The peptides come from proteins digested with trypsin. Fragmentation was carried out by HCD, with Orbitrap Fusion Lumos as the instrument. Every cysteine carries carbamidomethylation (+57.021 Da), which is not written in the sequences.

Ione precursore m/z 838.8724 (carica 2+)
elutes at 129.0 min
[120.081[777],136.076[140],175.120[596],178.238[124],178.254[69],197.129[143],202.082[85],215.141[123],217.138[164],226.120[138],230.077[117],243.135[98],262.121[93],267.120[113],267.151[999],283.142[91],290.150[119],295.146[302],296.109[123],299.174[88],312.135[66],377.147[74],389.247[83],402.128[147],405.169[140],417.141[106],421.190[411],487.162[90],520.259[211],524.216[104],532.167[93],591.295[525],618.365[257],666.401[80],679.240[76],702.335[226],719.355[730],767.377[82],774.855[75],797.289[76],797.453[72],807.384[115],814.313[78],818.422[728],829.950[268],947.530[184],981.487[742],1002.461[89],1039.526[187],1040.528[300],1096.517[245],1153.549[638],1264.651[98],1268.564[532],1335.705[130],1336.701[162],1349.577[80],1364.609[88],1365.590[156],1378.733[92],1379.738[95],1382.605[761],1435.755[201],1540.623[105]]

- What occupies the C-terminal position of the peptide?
  That is arginine (R).

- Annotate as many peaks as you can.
  y1 175.120
y2 290.150
y3 421.190
y4 520.259
y5 591.295
y6 719.355
y7 818.422
y8 981.487
y9 1096.517
y10 1153.549
y11 1268.564
y12 1382.605
b2 295.146
b4 524.216
y6-NH3 702.335
y12-H2O 1364.609
y12-NH3 1365.590
b6-NH3 679.240
a2 267.151
internal ND-CO 202.082
internal ND 230.077
internal FN 262.121
internal VQA 299.174
internal FND 377.147
internal NDGD 402.128
immonium F 120.081
immonium Y 136.076

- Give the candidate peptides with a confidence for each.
  1. FFNDGDYVQAVMDR: 0.99

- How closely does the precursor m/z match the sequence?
  The calculated m/z equals 838.8723; accordingly, the error equals +0.1 ppm.

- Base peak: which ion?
  Ion a2 is the peak at m/z 267.151: the first 2 residues (FF), charge 1+, minus CO.